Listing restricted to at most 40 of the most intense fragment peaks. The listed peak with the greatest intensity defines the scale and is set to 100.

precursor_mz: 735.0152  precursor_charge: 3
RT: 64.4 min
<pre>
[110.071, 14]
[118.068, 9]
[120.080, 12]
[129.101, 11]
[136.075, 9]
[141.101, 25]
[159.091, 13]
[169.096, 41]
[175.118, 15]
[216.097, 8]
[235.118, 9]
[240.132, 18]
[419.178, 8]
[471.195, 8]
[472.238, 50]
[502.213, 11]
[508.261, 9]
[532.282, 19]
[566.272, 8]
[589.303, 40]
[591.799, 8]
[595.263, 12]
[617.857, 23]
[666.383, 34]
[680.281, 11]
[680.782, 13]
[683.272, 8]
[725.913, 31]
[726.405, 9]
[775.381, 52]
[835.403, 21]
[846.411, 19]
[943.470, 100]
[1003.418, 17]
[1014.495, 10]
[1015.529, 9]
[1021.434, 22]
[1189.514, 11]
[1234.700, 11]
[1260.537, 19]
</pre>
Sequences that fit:
* FADHPN[Deamidated]GPPSPAAPAWGGAGTAR: 95%
Modifications: deamidation on N6 | Monoisotopic mass: 2202.0243 Da | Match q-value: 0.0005 | From protein: BAT2 N-terminal domain-containing protein (AXG93_1487s1160, A0A176WN51) | Precursor neutral mass: 2202.024 Da | Residues whose order the peaks leave open: F1-H4, P5-N6, G7-P8, P9-S10, P11-A12, G18-A22
What each peak is: y(1) at 175.118 | y(6) at 532.282 | y(7) at 589.303 | y(8) at 775.381 | y(9) at 846.411 | y(10) at 943.470 | y(10)++ at 472.238 | y(11) at 1014.495 | y(13)++ at 591.799 | b(4) at 471.195 | b(6) at 683.272 | b(8)++ at 419.178 | b(10) at 1021.434 | b(12) at 1189.514 | b(12)++ at 595.263 | b(10)-H2O at 1003.418 | b(10)-H2O++ at 502.213 | int. PA-CO at 141.101 | int. PA at 169.096 | int. HP at 235.118 | int. PAA at 240.132 | imm(H) at 110.071 | imm(F) at 120.080 | imm(W) at 159.091

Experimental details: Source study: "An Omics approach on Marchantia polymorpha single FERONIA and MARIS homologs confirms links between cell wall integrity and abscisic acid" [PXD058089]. In terms of species, the sample is from Marchantia polymorpha. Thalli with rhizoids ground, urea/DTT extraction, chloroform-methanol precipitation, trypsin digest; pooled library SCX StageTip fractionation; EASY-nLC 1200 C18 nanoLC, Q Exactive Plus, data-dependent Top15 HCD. Experimental condition: run type: fraction series; material: thallus with rhizoids; pooled conditions: Tak-1, Tak-2, Mpfer-1, Mpmri-1; extract: strong cation exchange fractionation; fraction: SCX fraction 8. Protein digestion was performed with trypsin. Fragment spectra were generated by HCD and measured on Q Exactive Plus.